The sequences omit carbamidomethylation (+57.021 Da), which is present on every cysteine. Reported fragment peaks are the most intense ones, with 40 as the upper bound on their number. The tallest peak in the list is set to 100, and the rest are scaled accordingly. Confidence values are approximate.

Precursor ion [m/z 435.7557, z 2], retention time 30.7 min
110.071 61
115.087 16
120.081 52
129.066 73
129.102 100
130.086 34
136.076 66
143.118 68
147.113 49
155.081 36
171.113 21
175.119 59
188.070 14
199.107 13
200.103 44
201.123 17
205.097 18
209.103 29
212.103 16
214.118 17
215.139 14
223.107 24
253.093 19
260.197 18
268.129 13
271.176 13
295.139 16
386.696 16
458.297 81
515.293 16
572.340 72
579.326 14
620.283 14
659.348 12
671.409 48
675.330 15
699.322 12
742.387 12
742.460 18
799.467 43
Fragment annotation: 147.113 [y1 +K], 260.197 [y2 +I], 458.297 [y4 +PT], 572.340 [y5 +N], 671.409 [y6 +V], 799.467 [y8 +GA], 129.066 [b2 +AG], 200.103 [b3 +A], 129.102 [y1-H2O], 130.086 [y1-NH3]
Suggested sequence: AGAVNPTIK - 99%
Molecular formula: C38H67N11O12; Calculated monoisotopic mass: 869.4971 Da; Mass error: -0.3 ppm; Share of listed intensity explained: 43%; Bonds covered: 7 of 8; Residues the ladder does not order: P6-T7

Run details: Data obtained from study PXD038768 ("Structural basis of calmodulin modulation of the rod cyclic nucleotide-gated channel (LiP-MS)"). organism=Bos taurus. Recorded for this sample: material: rod outer segment membranes. Peptides were generated by digestion with trypsin. For these measurements the instrument was Orbitrap Exploris 480 and fragmentation was done by HCD.